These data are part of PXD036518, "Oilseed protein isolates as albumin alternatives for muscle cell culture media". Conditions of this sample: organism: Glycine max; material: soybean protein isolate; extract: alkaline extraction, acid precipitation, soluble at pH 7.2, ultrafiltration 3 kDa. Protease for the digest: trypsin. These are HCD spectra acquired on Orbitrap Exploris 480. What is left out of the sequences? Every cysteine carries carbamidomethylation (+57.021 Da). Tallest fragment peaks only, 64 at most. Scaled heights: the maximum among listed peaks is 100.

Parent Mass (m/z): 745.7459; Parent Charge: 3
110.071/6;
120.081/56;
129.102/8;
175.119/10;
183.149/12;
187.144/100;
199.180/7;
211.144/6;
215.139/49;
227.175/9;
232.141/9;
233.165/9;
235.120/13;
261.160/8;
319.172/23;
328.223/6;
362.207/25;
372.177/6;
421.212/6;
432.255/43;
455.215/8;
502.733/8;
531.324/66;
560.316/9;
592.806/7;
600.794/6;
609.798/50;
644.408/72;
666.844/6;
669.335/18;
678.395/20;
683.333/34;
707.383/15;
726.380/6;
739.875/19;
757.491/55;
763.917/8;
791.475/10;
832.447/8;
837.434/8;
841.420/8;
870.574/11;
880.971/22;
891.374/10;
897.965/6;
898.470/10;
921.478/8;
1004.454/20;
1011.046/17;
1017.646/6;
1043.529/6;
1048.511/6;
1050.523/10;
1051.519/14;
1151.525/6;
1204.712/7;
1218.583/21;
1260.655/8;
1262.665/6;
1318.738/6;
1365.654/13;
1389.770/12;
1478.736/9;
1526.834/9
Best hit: TLFLPHHADADFLLLVLSGR (99%)
PTMs: none
Precursor error: -2.4 ppm
Bond coverage: 16 of 19
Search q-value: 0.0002
Source protein: Cupin type-1 domain-containing protein (GLYMA_10G246500, A0A0R0HYM3)
Location: 241-260
Species: Glycine max
Precursor neutral mass: 2234.216 Da
Specificity: one end was not made by the enzyme
Residues whose order the peaks leave open: T1-L2, D9-D11
Fragment assignments:
y1	175.12
y2	232.14
y3	319.17
y4	432.26
y5	531.32
y6	644.41
y7	757.49
y8	870.57
y9	1017.65
y12	1318.74
y13	1389.77
y14	1526.83
y14 2+	763.92
y15 2+	832.45
y16 2+	880.97
y18 2+	1011.05
b2	215.14
b3	362.21
b11	1218.58
b11 2+	609.80
b12	1365.65
b12 2+	683.33
b13	1478.74
b13 2+	739.88
b11-H2O 2+	600.79
a2	187.14
int(LP-CO)	183.15
int(LL-CO)	199.18
int(LP)	211.14
int(LL)	227.18
int(LF-CO)	233.17
int(PH)	235.12
int(LF)	261.16
int(PHH)	372.18
imm(H)	110.07
imm(F)	120.08